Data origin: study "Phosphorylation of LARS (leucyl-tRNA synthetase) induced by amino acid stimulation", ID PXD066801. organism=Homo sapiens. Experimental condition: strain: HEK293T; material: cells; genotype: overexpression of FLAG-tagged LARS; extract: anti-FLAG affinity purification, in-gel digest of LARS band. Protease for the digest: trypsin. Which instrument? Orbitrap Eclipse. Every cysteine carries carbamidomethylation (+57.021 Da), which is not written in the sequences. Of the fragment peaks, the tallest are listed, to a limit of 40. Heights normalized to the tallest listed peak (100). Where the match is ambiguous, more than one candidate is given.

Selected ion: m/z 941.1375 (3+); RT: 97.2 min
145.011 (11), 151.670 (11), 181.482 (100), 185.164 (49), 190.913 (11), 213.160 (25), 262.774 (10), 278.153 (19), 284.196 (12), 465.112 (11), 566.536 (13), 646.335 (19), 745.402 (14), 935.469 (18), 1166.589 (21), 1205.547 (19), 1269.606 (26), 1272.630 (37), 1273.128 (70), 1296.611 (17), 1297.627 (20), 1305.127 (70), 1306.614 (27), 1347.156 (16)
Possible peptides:
* LVAATLRPETMFGQTNCWVRPDMK	90%
Modifications: only the fixed ones | Chemical formula: C123H197N35O35S3 | Calculated monoisotopic mass: 2820.3873 Da | Error: +1.2 ppm | Cleavages seen: 8 of 23 | Protein: Leucine--tRNA ligase, cytoplasmic (LARS1, Q9P2J5) | Location: 289-312 | Organism: Homo sapiens | Measured neutral mass: 2820.391 Da | Order taken from the database: L1-V2, A4-Q14, N16-W18, P21-D22, M23-K24
Fragment assignments: {"185.164": "a2", "213.160": "b2", "278.153": "y2", "284.196": "b3", "646.335": "y5", "745.402": "y6", "935.469": "p-NH3+++", "1166.589": "b20++", "1205.547": "y9", "1269.606": "y21++", "1272.630": "b22++", "1273.128": "b22++ isotope", "1296.611": "y22-NH3++", "1305.127": "y22++", "1306.614": "y10"}